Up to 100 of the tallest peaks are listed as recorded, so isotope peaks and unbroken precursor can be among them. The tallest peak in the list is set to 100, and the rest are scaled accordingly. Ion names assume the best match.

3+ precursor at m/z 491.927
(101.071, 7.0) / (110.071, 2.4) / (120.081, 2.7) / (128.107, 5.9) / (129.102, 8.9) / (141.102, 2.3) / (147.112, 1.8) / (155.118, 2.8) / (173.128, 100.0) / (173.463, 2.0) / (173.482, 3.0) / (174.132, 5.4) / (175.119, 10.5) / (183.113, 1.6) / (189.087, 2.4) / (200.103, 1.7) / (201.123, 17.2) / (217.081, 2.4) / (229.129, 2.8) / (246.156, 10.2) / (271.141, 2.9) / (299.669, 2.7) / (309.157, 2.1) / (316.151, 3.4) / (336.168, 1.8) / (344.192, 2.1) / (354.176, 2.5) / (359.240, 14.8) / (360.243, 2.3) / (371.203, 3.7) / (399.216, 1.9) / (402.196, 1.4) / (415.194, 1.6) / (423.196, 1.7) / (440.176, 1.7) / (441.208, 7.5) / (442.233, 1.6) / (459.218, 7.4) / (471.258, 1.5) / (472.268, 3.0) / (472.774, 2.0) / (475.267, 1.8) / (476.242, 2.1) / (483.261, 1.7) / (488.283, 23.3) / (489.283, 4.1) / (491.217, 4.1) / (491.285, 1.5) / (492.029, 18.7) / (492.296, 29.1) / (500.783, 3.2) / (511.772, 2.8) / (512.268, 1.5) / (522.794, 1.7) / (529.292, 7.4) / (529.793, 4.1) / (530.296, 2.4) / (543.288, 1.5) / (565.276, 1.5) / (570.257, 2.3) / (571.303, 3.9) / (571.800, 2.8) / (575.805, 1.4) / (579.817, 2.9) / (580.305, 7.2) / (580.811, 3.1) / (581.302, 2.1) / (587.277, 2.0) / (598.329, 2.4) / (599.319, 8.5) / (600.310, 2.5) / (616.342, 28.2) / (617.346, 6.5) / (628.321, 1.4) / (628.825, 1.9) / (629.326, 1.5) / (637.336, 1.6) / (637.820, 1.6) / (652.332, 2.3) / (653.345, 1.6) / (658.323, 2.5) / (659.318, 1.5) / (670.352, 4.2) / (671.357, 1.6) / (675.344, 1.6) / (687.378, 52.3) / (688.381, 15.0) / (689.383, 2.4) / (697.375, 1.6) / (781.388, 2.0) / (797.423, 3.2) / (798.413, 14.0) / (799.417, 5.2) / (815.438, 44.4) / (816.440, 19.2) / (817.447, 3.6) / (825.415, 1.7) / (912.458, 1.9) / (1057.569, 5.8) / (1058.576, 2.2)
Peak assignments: 175.119 y(1) +R, 246.156 y(2) +A, 359.240 y(3) +L, 488.283 y(4) +E, 616.342 y(5) +Q, 687.378 y(6) +A, 344.192 y(6)(2+), 815.438 y(7) +Q, 1057.569 y(8) +K(+114.04), 529.292 y(8)(2+), 579.817 y(9)(2+) +T, 201.123 b(2) +TV, 316.151 b(3) +D, 229.129 y(2)-17, 471.258 y(4)-17, 598.329 y(5)-18, 599.319 y(5)-17, 299.669 y(5)-18(2+), 670.352 y(6)-17, 797.423 y(7)-18, 798.413 y(7)-17, 399.216 y(7)-18(2+), 571.303 y(9)-17(2+), 628.321 y(10)-18(2+), 183.113 b(2)-18, 173.128 a(2), 189.087 int DT-28, 200.103 int QA, 217.081 int DT, 371.203 int K(+114.04)Q, 441.208 int DTK(+114.04)-18, 442.233 int AQEL, 459.218 int DTK(+114.04), 543.288 int TK(+114.04)QA, 587.277 int DTK(+114.04)Q, 101.071 imm(Q), 174.132 a(2)+i, 360.243 y(3)+i, 489.283 y(4)+i, 529.793 y(8)(2+)+i, 530.296 y(8)(2+)+2i, 571.800 y(9)-17(2+)+i, 617.346 y(5)+i, 628.825 y(10)-18(2+)+i, 629.326 y(10)-18(2+)+2i, 671.357 y(6)-17+i, 688.381 y(6)+i, 689.383 y(6)+2i, 799.417 y(7)-17+i, 816.440 y(7)+i, 817.447 y(7)+2i, 1058.576 y(8)+i
Candidate peptides:
1. TVDTK(+114.04)QAQELAR | 99%
Modifications: a diglycine remnant of ubiquitin on K5
Chemical formula: C60H104N20O23
Calculated monoisotopic mass: 1472.7583 Da
Share of listed intensity explained: 75%
Bond coverage: 10 of 11
From protein: GTPase KRas (Kras, P32883)
Protein positions: 124-135
Precursor neutral mass: 1472.759 Da

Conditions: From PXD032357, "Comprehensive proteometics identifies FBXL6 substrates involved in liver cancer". The material is from Mus musculus. Sample details: material: liver tissue; health: hepatocellular carcinoma. For digestion, trypsin was used. Fragment spectra were generated by HCD and measured on Orbitrap Fusion.